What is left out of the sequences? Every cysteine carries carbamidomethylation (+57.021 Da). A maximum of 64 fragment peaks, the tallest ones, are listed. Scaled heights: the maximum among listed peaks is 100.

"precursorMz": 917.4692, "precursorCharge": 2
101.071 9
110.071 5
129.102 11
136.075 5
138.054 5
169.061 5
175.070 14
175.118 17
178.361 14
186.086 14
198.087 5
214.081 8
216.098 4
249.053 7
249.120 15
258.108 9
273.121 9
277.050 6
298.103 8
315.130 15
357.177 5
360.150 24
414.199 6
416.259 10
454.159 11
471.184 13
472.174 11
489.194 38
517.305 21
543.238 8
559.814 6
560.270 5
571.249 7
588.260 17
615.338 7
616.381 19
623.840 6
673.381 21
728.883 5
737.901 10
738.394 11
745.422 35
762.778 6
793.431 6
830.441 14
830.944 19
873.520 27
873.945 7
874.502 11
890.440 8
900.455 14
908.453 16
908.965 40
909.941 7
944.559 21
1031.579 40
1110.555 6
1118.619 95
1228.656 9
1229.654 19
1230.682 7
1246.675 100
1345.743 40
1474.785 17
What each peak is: 1246.675 = y11; 1118.619 = y10; 1031.579 = y9; 908.965 = precursor-NH3^2; 1345.743 = y12; 489.194 = b5; 745.422 = y6; 873.520 = y7; 360.150 = b4; 944.559 = y8; 673.381 = y12^2; 517.305 = y4; 830.944 = y15^2 M+1; 616.381 = y5; 1229.654 = y11-NH3; 175.118 = y1; 588.260 = b6; 1474.785 = y13; 908.453 = precursor-H2O^2; 315.130 = internal-GQE; 186.086 = internal-GQ; 175.070 = b2; 830.441 = y15^2; 471.184 = b5-H2O; 472.174 = b5-NH3; 416.259 = y3; 737.901 = y13^2; 273.121 = internal-SGQ; 258.108 = internal-QE; 1228.656 = y11-H2O; 101.071 = imm(Q); 214.081 = b3-H2O; 873.945 = y16^2; 615.338 = y11-NH3^2; 623.840 = y11^2; 414.199 = internal-GQEV; 559.814 = y10^2; 560.270 = a6; 728.883 = y13-H2O^2; 198.087 = internal-QS-H2O; 357.177 = internal-QEV; 216.098 = internal-QS
Peptide call: SSGQEVQSSAKEVTQLR (confidence 99%)
Modified residues: none; Monoisotopic mass: 1832.9228 Da; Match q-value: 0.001; From protein: Keratin, type I cytoskeletal 9 (KRT9, P35527); Taxon: Homo sapiens; Observed mass: 1832.924 Da; Termini: one end was not made by the enzyme

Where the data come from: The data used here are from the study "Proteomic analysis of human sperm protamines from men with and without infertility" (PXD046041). The sample originates from Homo sapiens. Sample conditions: material: sperm; extract: acid-extracted protamines, gel bands of protamine 1 and 2. Protease used: trypsin. Spectra from Orbitrap Fusion Lumos.